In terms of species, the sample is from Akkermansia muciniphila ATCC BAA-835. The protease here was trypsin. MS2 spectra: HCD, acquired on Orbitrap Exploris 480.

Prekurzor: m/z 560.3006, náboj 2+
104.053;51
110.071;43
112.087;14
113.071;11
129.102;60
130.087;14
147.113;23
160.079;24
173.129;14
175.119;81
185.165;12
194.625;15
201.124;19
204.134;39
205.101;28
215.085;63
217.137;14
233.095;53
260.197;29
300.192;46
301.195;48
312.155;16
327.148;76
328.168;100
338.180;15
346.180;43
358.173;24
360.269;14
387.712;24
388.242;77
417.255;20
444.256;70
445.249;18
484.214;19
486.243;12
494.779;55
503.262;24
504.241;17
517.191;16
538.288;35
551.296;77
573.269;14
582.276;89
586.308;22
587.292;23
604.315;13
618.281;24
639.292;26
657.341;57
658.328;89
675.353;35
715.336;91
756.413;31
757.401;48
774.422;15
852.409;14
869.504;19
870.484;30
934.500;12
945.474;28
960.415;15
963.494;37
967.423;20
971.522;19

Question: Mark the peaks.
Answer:
328.168 → b3-H2O
658.328 → y6-NH3
175.119 → y1
388.242 → y3
551.296 → p-H2O++
444.256 → y8++
215.085 → b2-H2O
657.341 → y6-H2O
494.779 → y9++
233.095 → b2
104.053 → M immonium
757.401 → y7-NH3
346.180 → b3
675.353 → y6
756.413 → y7-H2O
870.484 → y8-NH3
945.474 → b9
205.101 → a2
387.712 → y7++
587.292 → y5-NH3
586.308 → y5-H2O
417.255 → a4
971.522 → y9-NH3
445.249 → b4
774.422 → y7
338.180 → y6++
112.087 → R-NH3 immonium
604.315 → y5
486.243 → y4-NH3

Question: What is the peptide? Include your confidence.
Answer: MTLVATDGRR
Confidence in the match: 99%

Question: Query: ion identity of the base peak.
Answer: The peak at m/z 328.168 belongs to b3-H2O, i.e. the first 3 residues (MTL), charge 1+ after loss of water.

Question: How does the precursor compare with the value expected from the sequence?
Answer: The deviation from the calculated m/z of 560.3006 is 0.0 ppm.